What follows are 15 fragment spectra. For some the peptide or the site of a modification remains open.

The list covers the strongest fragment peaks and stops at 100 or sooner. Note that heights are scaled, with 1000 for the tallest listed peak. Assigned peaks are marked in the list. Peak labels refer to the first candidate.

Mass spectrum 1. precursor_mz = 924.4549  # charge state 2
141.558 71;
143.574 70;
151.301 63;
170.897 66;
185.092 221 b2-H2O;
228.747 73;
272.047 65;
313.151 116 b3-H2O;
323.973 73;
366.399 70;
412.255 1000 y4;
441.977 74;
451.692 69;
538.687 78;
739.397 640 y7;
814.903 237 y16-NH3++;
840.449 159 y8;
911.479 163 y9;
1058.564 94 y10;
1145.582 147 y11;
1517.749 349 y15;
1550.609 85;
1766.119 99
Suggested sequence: TTQPSTSSFATPTEPPAK (prob. 0.90)
Chemical formula: C80H126N20O30
Monoisotopic mass: 1846.8949 Da
Share of listed intensity explained: 77%
Order not fixed by the main ion series: T1-Q3, P4-S7, P12-E14, P15-K18

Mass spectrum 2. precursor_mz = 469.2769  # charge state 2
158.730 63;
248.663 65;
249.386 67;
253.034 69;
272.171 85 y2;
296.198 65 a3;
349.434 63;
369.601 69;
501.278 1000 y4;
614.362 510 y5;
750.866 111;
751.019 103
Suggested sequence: (pyro)-QIVITQPR (prob. 0.90)
Chemical formula: C42H72N12O12
Monoisotopic mass: 936.5393 Da
Share of listed intensity explained: 73%
Organism: Caenorhabditis elegans
Order not fixed by the main ion series: Q1-V3, T5-Q6, P7-R8

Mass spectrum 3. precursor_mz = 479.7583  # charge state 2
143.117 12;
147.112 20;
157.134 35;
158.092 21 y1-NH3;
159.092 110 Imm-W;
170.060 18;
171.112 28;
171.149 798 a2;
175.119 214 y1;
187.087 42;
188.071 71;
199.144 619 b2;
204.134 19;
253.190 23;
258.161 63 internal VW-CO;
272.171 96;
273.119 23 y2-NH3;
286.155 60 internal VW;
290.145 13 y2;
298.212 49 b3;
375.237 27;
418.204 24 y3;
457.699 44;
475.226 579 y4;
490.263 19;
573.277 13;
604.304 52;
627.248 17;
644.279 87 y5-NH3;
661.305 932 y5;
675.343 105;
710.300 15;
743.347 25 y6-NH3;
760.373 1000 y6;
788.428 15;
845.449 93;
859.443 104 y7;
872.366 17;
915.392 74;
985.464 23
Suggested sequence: VVVWGQDR (prob. 0.99)
Chemical formula: C43H67N13O12
Monoisotopic mass: 957.5032 Da
Share of listed intensity explained: 84%
Organism: Caenorhabditis elegans
Order not fixed by the main ion series: none

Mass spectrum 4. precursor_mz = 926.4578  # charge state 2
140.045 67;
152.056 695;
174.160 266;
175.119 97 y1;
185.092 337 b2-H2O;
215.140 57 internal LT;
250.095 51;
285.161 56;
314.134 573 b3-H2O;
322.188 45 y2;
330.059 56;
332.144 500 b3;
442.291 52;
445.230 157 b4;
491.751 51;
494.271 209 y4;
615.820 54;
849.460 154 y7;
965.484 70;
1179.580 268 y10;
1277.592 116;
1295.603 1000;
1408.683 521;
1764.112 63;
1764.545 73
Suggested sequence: TTEIIDNTDQNLTAFR (prob. 0.90)
Chemical formula: C78H126N22O30
Monoisotopic mass: 1850.9010 Da
Share of listed intensity explained: 43%
Organism: Caenorhabditis elegans
Order not fixed by the main ion series: T1-E3, I5-D6, N7-D9, Q10-L12, T13-A14

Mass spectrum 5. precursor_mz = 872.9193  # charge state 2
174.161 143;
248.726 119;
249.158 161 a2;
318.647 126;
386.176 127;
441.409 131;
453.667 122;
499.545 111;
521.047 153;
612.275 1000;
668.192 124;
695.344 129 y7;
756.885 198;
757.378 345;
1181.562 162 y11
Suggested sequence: YITGENC(cam)IVGGGVSYR (prob. 0.60)

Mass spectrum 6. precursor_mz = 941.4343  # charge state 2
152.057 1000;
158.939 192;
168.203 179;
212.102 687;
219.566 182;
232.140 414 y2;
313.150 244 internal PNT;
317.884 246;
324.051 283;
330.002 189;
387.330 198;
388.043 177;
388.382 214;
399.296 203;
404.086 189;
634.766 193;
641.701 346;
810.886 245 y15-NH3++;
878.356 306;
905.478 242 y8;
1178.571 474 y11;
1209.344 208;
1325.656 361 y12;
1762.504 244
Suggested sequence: DEPNTFSDAFLNAIDGR (prob. 0.90)
Chemical formula: C81H120N22O30
Monoisotopic mass: 1880.8541 Da
Share of listed intensity explained: 27%
Organism: Caenorhabditis elegans
Order not fixed by the main ion series: D1-T5, S7-A9, F10-D15, G16-R17

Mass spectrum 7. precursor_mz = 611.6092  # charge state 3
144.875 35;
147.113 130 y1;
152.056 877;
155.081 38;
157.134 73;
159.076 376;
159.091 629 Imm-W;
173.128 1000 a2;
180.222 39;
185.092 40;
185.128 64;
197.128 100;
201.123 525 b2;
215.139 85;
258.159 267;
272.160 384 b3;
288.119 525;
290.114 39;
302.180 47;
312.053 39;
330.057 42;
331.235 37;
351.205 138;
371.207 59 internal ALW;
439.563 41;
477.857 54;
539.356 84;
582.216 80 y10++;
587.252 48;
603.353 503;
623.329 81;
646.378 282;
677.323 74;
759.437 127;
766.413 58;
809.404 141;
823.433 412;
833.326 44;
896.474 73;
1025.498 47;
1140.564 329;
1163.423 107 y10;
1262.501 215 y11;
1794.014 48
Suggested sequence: SLALWVC(cam)DDDDTHASK (prob. 0.90)
Chemical formula: C77H117N21O29S
Monoisotopic mass: 1831.8047 Da
Share of listed intensity explained: 37%
Organism: Caenorhabditis elegans
Order not fixed by the main ion series: S1-L2, L4-W5, C7-S15

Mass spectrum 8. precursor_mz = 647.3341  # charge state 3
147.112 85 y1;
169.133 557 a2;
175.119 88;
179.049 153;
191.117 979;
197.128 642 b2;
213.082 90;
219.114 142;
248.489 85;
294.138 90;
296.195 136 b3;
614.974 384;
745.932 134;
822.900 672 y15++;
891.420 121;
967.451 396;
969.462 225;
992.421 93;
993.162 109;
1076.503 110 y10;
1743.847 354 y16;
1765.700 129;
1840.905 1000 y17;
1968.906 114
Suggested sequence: VPVVKGFHGEDQSDANLK (prob. 0.90)
Chemical formula: C85H134N24O28
Monoisotopic mass: 1938.9799 Da
Share of listed intensity explained: 52%
Organism: Caenorhabditis elegans
Order not fixed by the main ion series: V4-H8, G9-L17

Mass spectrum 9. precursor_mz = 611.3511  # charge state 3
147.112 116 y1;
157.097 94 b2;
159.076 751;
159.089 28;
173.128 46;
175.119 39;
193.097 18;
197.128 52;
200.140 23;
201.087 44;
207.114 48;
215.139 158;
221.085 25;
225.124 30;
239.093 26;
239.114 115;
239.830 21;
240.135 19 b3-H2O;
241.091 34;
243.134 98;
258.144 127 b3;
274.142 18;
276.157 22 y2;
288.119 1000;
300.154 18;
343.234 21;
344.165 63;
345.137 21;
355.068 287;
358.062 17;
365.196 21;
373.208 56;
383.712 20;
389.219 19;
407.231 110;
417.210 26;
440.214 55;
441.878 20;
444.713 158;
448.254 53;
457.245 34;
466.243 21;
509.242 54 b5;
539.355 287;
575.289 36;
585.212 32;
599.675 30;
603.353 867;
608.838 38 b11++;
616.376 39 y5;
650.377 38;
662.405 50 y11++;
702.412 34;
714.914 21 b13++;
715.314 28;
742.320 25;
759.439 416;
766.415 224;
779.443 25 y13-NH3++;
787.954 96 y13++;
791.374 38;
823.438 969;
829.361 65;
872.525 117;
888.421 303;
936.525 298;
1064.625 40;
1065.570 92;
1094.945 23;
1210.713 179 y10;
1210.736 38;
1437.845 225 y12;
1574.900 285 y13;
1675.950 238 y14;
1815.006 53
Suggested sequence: GVTHNIPLLRDIVQEK (prob. 0.99)
Chemical formula: C81H138N24O24
Monoisotopic mass: 1831.0316 Da
Share of listed intensity explained: 18%
Organism: Caenorhabditis elegans
Order not fixed by the main ion series: G1-V2, P7-D11, I12-V13

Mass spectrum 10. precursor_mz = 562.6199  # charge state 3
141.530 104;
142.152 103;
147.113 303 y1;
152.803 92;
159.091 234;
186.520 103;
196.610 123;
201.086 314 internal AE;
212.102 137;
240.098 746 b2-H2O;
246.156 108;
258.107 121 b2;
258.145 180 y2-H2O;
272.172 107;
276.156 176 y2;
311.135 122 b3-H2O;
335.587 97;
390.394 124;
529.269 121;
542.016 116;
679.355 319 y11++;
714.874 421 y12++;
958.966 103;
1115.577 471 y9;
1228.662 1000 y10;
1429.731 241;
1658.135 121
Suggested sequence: EQAEINDRLNNLEK (prob. 0.90)
Chemical formula: C69H116N22O27
Monoisotopic mass: 1684.8380 Da
Share of listed intensity explained: 67%
Organism: Caenorhabditis elegans
Order not fixed by the main ion series: E1-Q2, N6-L12

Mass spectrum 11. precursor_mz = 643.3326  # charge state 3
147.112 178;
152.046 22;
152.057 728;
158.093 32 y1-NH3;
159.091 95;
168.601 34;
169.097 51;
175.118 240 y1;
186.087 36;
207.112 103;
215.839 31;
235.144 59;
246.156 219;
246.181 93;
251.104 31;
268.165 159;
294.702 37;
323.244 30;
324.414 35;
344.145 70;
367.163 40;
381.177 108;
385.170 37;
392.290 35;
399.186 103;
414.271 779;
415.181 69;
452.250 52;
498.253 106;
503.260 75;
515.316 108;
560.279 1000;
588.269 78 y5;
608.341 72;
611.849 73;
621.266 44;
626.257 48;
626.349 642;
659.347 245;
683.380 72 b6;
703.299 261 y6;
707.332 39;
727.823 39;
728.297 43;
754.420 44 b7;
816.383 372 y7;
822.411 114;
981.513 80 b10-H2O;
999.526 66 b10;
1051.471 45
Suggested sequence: GRQELVATGSILDSNPDR (prob. 0.90)
Chemical formula: C79H134N26O30
Monoisotopic mass: 1926.9759 Da
Share of listed intensity explained: 17%
Organism: Caenorhabditis elegans
Order not fixed by the main ion series: G1-V6, T8-S10, S14-D17

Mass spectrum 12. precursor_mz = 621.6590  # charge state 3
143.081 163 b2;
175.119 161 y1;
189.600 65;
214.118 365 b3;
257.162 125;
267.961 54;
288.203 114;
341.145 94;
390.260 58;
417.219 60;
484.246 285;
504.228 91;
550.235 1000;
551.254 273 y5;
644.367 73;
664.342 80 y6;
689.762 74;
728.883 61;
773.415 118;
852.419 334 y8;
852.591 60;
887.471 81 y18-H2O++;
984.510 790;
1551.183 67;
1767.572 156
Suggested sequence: AAAAPTISQSISTLTSGMR (prob. 0.90)
Chemical formula: C77H135N23O28S
Monoisotopic mass: 1861.9568 Da
Share of listed intensity explained: 30%
Organism: Caenorhabditis elegans
Order not fixed by the main ion series: A4-I11, S12-T13, T15-M18

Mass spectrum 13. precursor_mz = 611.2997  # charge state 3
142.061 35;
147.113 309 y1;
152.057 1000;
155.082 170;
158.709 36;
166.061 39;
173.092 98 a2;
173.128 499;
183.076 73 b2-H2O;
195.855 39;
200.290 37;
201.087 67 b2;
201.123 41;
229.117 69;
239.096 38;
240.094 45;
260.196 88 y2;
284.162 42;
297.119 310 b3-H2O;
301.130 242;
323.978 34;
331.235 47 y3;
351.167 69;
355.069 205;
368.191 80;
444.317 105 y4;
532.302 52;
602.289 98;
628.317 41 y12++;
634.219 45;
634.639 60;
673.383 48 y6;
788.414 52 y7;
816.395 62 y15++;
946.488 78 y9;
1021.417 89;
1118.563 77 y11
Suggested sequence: EANVYHATGTDNDLAIK (prob. 0.99)
Chemical formula: C78H122N22O29
Monoisotopic mass: 1830.8748 Da
Share of listed intensity explained: 32%
Organism: Caenorhabditis elegans
Order not fixed by the main ion series: E1-A2, N3-Y5, A7-T8, G9-T10, N12-D13

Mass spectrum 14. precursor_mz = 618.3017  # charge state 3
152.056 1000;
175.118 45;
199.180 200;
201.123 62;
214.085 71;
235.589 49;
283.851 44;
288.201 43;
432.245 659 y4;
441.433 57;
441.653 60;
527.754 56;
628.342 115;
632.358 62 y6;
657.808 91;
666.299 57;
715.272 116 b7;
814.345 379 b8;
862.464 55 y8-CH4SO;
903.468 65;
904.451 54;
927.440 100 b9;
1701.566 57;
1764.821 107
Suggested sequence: GFDHSGNVIFM(ox)SIPTSK (prob. 0.90)
Chemical formula: C82H125N21O26S
Monoisotopic mass: 1851.8825 Da
Share of listed intensity explained: 38%
Organism: Caenorhabditis elegans
Order not fixed by the main ion series: G1-N7, F10-M11, S12-I13, P14-K17

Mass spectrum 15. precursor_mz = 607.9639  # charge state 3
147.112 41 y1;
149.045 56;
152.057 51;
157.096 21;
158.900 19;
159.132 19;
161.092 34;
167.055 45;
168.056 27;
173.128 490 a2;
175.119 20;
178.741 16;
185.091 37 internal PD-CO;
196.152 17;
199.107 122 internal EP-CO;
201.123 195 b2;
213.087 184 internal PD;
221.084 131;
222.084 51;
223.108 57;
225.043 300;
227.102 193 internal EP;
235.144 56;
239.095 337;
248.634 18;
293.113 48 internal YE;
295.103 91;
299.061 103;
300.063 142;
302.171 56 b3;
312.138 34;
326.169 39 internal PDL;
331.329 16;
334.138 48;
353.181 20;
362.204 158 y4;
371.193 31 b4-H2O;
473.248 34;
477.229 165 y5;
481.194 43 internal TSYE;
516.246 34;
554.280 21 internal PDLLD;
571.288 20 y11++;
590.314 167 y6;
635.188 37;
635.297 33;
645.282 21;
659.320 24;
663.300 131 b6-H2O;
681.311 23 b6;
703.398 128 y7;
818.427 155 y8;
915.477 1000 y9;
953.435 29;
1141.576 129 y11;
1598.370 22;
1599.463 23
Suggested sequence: SLTSYEPEPDLLDGSAK (prob. 0.99)
Chemical formula: C79H124N18O31
Monoisotopic mass: 1820.8680 Da
Share of listed intensity explained: 64%
Organism: Caenorhabditis elegans
Order not fixed by the main ion series: S1-L2, S4-E6, P7-E8, G14-A16

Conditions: The sample was taken from Caenorhabditis elegans. RNA pulldown study to find proteins that read 5-methylcytosine (m5C) and its oxidised derivatives (hm5C, hm5Cm, f5C) in C. elegans. Biotinylated RNA baits carrying modified cytosines in single-strand, double-strand and loop contexts were incubated with whole-worm lysates from gravid adults, with beads-only and unmodified-C baits as controls, in biological triplicate. Whole-worm lysate pulldown with biotinylated modified RNA baits; TCEP reduction, iodoacetamide alkylation, Lys-C/trypsin digestion, C18 desalting; nano RP-LC (50 cm EASY-Spray C18, 4 h gradient) on Q Exactive, DDA top-15 HCD; MaxQuant, iBAQ. Digestion of the proteins employed trypsin. Mass spectrometer used: Q Exactive. Charge deconvolution was applied to those fragments whose charge was readable.